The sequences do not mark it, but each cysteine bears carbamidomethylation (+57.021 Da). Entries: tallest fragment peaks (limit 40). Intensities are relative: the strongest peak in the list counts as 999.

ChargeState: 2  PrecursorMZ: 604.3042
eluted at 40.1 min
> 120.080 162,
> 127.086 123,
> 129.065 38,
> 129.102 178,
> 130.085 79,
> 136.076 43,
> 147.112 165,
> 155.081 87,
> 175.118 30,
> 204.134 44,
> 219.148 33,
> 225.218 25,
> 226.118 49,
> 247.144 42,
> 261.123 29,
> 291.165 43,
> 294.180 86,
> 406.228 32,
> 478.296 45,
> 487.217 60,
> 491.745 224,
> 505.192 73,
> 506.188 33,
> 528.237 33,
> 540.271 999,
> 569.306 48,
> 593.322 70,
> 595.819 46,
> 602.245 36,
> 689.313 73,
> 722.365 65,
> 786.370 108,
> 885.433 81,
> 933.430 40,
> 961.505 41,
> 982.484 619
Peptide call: AGPPYEDIAFK (confidence 99%)
Modified residues: none | Monoisotopic mass: 1206.5921 Da | Mass error: +1.5 ppm | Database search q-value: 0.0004 | Protein: Splicing factor Cactin (cacn-1, G5EG14) | Residues: 611-621 | Observed mass: 1206.594 Da
Fragment annotation: 120.080 imm F, 127.086 internal GP-28, 129.065 b2, 129.102 y1-18, 130.085 y1-17, 136.076 imm Y, 147.112 y1, 155.081 internal GP, 226.118 b3, 261.123 internal PY, 294.180 y2, 478.296 y4, 487.217 internal PPYE, 491.745 y8^2, 505.192 internal PYED, 540.271 y9^2, 593.322 y5, 602.245 internal PPYED, 689.313 internal PYEDIA, 722.365 y6, 885.433 y7, 982.484 y8

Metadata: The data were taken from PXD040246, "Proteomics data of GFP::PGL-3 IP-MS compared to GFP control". Taxonomy: Caenorhabditis elegans. Sample conditions: material: embryos; treatment: heat stress (26 °C); extract: GFP-Trap immunoprecipitation. Digest: trypsin. MS2 spectra: HCD, acquired on Orbitrap Exploris 480.